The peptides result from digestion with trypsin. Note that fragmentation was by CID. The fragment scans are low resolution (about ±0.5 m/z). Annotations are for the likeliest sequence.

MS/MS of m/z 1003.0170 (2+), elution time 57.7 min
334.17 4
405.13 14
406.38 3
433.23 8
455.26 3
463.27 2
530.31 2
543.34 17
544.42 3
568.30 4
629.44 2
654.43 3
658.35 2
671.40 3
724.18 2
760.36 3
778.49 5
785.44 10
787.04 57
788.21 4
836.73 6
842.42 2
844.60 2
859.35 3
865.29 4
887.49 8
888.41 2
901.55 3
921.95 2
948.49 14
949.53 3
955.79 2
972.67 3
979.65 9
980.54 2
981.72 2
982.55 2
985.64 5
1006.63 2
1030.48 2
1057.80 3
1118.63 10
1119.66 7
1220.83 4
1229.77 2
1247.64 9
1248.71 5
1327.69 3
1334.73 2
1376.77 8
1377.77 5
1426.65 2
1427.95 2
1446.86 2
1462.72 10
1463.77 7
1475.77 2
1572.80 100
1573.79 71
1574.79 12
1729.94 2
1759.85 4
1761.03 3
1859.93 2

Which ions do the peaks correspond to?
543.34 is y5, 671.40 is y6, 785.44 is y7, 948.49 is y8, 1118.63 is y10, 1247.64 is y11, 1376.77 is y12, 1475.77 is y13, 1572.80 is y14, 787.04 is y14²⁺, 334.17 is b3, 433.23 is b4, 530.31 is b5, 629.44 is b6, 887.49 is b8, 1220.83 is b11, 1334.73 is b12, 1462.72 is b13, 1759.85 is b16, 654.43 is y6-NH3, 1229.77 is y11-H2O, 982.55 is b9-H2O, 405.13 is a4, 544.42 is y5+i, 888.41 is b8+i, 949.53 is y8+i, 1119.66 is y10+i, 1248.71 is y11+i, 1377.77 is y12+i, 1463.77 is b13+i, 1573.79 is y14+i, 1761.03 is b16+i

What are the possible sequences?
YIGVPVEEIGYNQPAEVK (0.99)

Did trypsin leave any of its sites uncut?
None were missed.

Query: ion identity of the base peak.
m/z 1572.80 is labelled y14, which refers to the last 14 residues (PVEEIGYNQPAEVK), charge 1+.

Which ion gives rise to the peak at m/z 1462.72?
Identity of m/z 1462.72: b13 - the first 13 residues (YIGVPVEEIGYNQ), charge 1+.